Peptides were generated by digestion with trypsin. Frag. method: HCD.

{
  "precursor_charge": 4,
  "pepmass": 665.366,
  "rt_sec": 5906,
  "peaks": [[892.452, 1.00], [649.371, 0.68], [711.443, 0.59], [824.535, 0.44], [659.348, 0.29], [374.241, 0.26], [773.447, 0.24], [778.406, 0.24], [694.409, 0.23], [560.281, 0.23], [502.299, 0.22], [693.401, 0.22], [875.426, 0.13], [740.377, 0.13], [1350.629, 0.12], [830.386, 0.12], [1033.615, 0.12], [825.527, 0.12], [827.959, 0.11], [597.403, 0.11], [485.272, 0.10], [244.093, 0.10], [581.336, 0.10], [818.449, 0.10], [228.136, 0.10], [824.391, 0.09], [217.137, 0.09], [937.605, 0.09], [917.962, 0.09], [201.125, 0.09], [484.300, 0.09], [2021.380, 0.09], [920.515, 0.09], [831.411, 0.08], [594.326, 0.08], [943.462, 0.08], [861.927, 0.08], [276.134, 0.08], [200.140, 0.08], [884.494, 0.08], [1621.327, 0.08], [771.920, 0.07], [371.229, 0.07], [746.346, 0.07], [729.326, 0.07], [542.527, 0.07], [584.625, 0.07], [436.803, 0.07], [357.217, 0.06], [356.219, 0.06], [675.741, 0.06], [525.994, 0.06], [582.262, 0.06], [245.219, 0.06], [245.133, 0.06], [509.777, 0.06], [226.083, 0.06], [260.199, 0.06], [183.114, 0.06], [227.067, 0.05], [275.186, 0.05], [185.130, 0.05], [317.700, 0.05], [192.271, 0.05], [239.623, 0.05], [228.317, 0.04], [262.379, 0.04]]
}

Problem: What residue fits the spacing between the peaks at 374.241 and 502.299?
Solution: Taking the difference yields 128.058, in agreement with glutamine (Q), residue mass 128.059.

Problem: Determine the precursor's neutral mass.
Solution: In daltons, 2657.435, from (m/z − 1.00728) × 4.

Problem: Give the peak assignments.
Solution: y2 +LK at 260.199; y3 +N at 374.241; y4 +Q at 502.299; y5 +F at 649.371; y6 +E at 778.406; y7 +N at 892.452; y11 at 1350.629; y15^2+ at 917.962; b3 +IKE at 371.229; b5 +LI at 597.403; b6 +N at 711.443; b6^2+ at 356.219; b7 +I at 824.535; b8 +I at 937.605; y3-NH3 at 357.217; y4-NH3 at 485.272; y7-NH3 at 875.426; b6-NH3 at 694.409; b14-H2O^2+ at 818.449; internal IN-CO at 200.140; internal IN at 228.136; internal DQ at 244.093; internal FQ at 276.134

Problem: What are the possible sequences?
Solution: IKELINIIDQKEDTINEFQNLK, probability 99%

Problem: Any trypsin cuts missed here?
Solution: The chain stayed uncut after K2 and K11, which makes 2.